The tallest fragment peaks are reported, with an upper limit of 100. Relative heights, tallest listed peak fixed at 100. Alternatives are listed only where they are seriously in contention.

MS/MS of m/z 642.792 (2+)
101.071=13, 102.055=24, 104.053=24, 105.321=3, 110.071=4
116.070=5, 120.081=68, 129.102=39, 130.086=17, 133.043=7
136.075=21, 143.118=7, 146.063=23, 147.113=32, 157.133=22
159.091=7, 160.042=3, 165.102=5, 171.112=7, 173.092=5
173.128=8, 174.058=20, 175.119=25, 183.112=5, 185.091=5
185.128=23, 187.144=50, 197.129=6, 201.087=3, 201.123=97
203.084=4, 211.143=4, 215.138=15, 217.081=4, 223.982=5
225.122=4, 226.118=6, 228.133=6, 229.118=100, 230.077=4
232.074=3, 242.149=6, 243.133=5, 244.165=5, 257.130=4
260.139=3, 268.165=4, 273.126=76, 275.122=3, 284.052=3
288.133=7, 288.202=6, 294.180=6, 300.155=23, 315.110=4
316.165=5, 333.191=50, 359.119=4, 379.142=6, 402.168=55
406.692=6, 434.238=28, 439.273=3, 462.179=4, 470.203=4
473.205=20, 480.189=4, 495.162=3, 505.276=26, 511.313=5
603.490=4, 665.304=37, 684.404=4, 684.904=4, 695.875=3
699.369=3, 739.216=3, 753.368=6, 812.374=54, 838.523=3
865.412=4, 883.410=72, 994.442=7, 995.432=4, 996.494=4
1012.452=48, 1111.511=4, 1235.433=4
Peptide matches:
1. (ac)-MVEAFC(cam)ATWK 99%
Mods: acetylation on the N-terminus and carbamidomethylation on C6
Molecular formula: C58H85N13O16S2
Share of listed intensity explained: 73%
Cleavages seen: 9 of 9
Explained peaks:
- 229.12: internal VE
- 201.12: internal VE-CO
- 273.13: b2
- 883.41: y7
- 120.08: imm(F)
- 402.17: b3
- 812.37: y6
- 333.19: y2
- 1012.45: y8
- 129.10: y1-H2O
- 665.30: y5
- 147.11: y1
- 434.24: y3
- 505.28: y4
- 104.05: imm(M)
- 102.06: imm(E)
- 300.16: internal VEA
- 146.06: a1
- 174.06: b1
- 473.21: b4
- 130.09: y1-NH3
- 133.04: imm(C(cam))
- 288.13: internal TW
- 159.09: imm(W)
- 994.44: y8-H2O
- 379.14: internal AFC(cam)
- 406.69: y6++
- 316.17: y2-NH3
- 173.09: internal AT
- 480.19: internal FC(cam)AT
- 1111.51: y9
- 995.43: y8-NH3
- 201.09: internal EA
- 232.07: internal C(cam)A
- 260.14: internal TW-CO

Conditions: The sample comes from Homo sapiens. Sample details: method: strong cation exchange fractionation; extract: strong cation exchange peptide fraction; fraction: SCX fraction 4. Proteins were digested with trypsin. Acquired with HCD fragmentation.